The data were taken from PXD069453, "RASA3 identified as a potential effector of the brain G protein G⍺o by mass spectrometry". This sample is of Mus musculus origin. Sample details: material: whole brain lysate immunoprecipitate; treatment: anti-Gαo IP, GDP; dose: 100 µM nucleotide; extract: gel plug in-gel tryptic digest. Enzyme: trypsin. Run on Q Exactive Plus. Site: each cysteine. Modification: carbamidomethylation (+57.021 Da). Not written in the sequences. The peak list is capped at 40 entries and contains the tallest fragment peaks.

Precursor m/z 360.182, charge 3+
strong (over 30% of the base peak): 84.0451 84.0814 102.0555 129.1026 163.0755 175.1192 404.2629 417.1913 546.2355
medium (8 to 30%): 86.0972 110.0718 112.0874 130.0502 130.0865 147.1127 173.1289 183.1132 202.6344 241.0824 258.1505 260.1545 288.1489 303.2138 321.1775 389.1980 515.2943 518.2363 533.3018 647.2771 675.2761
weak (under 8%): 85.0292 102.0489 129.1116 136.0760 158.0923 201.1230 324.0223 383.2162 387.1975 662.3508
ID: RMEEETKR
Confidence in the match: 0.99
Runners-up: none close
Backbone bonds with an ion: 6 of 7
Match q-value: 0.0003
Species: Mus musculus
Precursor neutral mass: 1077.524 Da
Fragment assignments: 84.0451 is imm E-H2O, 84.0814 is imm K-NH3, 102.0555 is imm E, 112.0874 is imm R-NH3, 129.1116 is a1, 158.0923 is y1-NH3, 175.1192 is y1, 202.6344 is y3²⁺, 258.1505 is y4-H2O²⁺, 260.1545 is a2, 288.1489 is b2, 303.2138 is y2, 387.1975 is y6-H2O²⁺, 389.1980 is a3, 404.2629 is y3, 417.1913 is b3, 515.2943 is y4-H2O, 518.2363 is a4, 533.3018 is y4, 546.2355 is b4, 647.2771 is a5, 662.3508 is y5, 675.2761 is b5